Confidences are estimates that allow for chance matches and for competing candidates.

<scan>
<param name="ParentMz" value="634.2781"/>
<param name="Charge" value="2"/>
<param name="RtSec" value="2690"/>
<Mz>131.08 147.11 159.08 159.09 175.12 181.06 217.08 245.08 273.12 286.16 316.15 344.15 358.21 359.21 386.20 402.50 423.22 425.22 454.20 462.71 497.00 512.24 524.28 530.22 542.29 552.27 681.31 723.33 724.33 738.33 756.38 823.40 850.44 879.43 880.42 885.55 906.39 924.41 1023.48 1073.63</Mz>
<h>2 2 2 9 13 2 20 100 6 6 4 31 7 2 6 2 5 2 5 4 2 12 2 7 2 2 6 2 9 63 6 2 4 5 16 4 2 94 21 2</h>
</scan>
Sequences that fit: {"DEVWGEEFEK": "almost certain, 99%"}
Modified residues: none
Calculated mass: 1266.5404 Da
Error: +0.9 ppm
Cleavages seen: 7 of 9
From protein: Ribonucleoside-diphosphate reductase large subunit (RRM1, P23921)
Residues: 360-369
Protein's organism: Homo sapiens
Fragment assignments: y1+ at 147.11, Imm-W at 159.09, a2+ at 217.08, b2+ at 245.08, int VW at 286.16, a3+ at 316.15, b3+ at 344.15, y3+ at 423.22, y7-NH3++ at 454.20, y7++ at 462.71, y8++ at 512.24, b4+ at 530.22, y4+ at 552.27, y5+ at 681.31, y6+ at 738.33, y7-H2O+ at 906.39, y7+ at 924.41, y8+ at 1023.48

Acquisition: The sample was taken from Homo sapiens. How were the ions fragmented? By HCD.